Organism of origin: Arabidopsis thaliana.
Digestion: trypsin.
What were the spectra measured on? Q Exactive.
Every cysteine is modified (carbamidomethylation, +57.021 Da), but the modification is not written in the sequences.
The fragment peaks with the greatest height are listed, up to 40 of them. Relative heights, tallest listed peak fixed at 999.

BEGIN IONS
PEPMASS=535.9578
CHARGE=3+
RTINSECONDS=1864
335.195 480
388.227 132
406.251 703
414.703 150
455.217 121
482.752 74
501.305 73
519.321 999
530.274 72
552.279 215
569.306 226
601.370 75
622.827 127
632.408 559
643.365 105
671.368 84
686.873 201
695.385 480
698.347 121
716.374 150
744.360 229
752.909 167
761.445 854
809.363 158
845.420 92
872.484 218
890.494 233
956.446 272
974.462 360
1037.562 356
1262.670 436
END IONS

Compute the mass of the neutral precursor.
1604.852 Da = 3 × (m/z − 1.00728).

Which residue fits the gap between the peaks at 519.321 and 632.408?
The separation is 113.087, consistent with leucine or isoleucine (L/I) at residue mass 113.084.

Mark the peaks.
y3 +STK 335.20, y5 +IA 519.32, y6 +I 632.41, y7 +E 761.45, y8 +Q[+0.9840] 890.49, y9 +F 1037.56, y11 +PQ 1262.67, y13²⁺ +NK 752.91, b5 569.31, b6 +F 716.37, b7 +Q[+0.9840] 845.42, b8 +E 974.46, y4-H2O 388.23, y5-H2O 501.31, y8-H2O 872.48, y11-H2O²⁺ 622.83, y12-H2O²⁺ 686.87, b5-NH3 552.28, b7-NH3²⁺ 414.70, b8-H2O 956.45, precursor-NH3³⁺ 530.27, internal PQFQ[+0.9840]EI 744.36

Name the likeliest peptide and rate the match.
TNKPQFQ[+0.9840]EIIASTK [99%]

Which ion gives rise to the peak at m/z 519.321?
The peak at m/z 519.321 comes from y5, that is, the last 5 residues (IASTK), charge 1+.

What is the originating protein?
ATP synthase subunit alpha, chloroplastic (atpA, P56757), residues 467 to 480.

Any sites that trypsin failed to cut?
Missed cleavages: none.